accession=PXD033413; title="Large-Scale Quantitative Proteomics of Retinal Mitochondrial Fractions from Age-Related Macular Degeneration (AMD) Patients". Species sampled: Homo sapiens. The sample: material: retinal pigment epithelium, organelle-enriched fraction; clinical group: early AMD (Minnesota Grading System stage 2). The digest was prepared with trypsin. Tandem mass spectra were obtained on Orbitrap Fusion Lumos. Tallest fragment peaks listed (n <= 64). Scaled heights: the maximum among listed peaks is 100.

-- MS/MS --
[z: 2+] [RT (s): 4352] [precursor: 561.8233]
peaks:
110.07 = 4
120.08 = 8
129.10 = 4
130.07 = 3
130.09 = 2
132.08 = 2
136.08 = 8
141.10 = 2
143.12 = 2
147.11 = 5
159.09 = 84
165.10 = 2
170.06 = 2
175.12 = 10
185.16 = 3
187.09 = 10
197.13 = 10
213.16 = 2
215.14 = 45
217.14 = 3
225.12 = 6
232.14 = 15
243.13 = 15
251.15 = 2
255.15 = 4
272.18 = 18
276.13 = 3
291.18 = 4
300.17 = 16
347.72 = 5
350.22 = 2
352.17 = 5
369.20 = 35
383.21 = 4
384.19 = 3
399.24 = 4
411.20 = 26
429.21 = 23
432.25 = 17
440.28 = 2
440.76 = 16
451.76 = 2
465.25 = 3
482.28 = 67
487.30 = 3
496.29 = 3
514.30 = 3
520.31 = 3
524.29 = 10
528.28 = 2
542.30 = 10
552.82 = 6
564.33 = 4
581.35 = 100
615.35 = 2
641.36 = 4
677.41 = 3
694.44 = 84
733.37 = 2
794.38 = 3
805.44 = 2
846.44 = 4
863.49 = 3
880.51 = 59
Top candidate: ELWLVIHGR
Certainty: secure
Modifications: none | Elemental formula: C53H83N15O12 | Precursor error: -2.2 ppm | Cleavages seen: 7 of 8 | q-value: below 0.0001 | Species: Homo sapiens | Residues whose order the peaks leave open: E1-L2
Peak annotations:
mz,ion
175.12,y1
232.14,y2
369.20,y3
482.28,y4
581.35,y5
291.18,y5^2
694.44,y6
347.72,y6^2
880.51,y7
440.76,y7^2
243.13,b2
429.21,b3
542.30,b4
641.36,b5
352.17,y3-NH3
465.25,y4-NH3
564.33,y5-NH3
677.41,y6-NH3
863.49,y7-NH3
432.25,y7-NH3^2
225.12,b2-H2O
411.20,b3-H2O
524.29,b4-H2O
215.14,a2
514.30,a4
552.82,p-H2O^2
185.16,internal-LV-CO
213.16,internal-LV
251.15,internal-IH
272.18,internal-LW-CO
300.17,internal-LW
350.22,internal-VIH
399.24,internal-WLV
110.07,Imm-H
159.09,Imm-W